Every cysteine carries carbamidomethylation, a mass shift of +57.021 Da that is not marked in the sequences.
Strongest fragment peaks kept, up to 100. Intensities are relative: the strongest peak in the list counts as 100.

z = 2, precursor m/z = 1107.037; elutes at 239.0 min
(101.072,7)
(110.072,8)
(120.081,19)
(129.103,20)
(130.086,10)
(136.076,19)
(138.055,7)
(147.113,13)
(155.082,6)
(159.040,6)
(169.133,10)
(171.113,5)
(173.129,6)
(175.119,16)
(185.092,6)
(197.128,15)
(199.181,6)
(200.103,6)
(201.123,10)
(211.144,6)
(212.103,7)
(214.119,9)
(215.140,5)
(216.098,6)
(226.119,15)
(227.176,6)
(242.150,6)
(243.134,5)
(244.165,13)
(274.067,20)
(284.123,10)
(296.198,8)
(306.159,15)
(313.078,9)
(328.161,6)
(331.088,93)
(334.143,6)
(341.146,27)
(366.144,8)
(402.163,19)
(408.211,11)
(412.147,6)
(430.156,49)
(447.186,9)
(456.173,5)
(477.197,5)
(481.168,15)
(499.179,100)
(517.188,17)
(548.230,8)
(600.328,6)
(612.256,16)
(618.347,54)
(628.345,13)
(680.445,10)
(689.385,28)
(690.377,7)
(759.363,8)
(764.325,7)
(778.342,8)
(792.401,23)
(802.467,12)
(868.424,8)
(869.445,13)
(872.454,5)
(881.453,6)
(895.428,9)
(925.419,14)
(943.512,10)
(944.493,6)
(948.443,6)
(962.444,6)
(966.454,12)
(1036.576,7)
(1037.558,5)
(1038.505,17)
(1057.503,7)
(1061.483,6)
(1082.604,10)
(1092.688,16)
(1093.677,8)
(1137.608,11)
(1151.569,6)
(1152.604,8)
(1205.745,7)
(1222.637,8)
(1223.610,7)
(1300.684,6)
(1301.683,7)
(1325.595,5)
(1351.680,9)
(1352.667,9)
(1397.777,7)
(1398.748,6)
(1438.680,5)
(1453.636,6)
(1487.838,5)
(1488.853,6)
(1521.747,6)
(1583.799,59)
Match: (carb)-DDGVSIPGEYTSFLAPISSSK
Confidence: near certain, 99%
Other possibilities: none close
Monoisotopic mass: 2212.0536 Da
Intensity explained: 54%
Source protein: Protein arginine N-methyltransferase 5 (PRMT5, O14744)
Order not shown by the fragments: P7-E9, S12-F13, P16-I17
Annotated peaks: 147.113 y_1, 408.211 y_4, 618.347 y_6, 689.385 y_7, 802.467 y_8, 1036.576 y_10, 1137.608 y_11, 1300.684 y_12, 1583.799 y_15, 792.401 y_15++, 159.040 b_1, 274.067 b_2, 331.088 b_3, 430.156 b_4, 517.188 b_5, 129.103 y_1-H2O, 130.086 y_1-NH3, 600.328 y_6-H2O, 313.078 b_3-H2O, 412.147 b_4-H2O, 499.179 b_5-H2O, 612.256 b_6-H2O, 402.163 a_4, 155.082 internal PG, 173.129 internal SI-CO, 201.123 internal SI, 211.144 internal IP, 284.123 internal PGE, 447.186 internal PGEY, 120.081 imm F, 136.076 imm Y, 1301.683 y_12 isotope

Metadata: The sample originates from Homo sapiens. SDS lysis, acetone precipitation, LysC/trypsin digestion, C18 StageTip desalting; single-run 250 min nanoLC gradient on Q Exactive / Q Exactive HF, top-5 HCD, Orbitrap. Recorded for this sample: material: cell line; strain: SNU119. Peptides were generated by digestion with trypsin. Peptide fragmentation: HCD.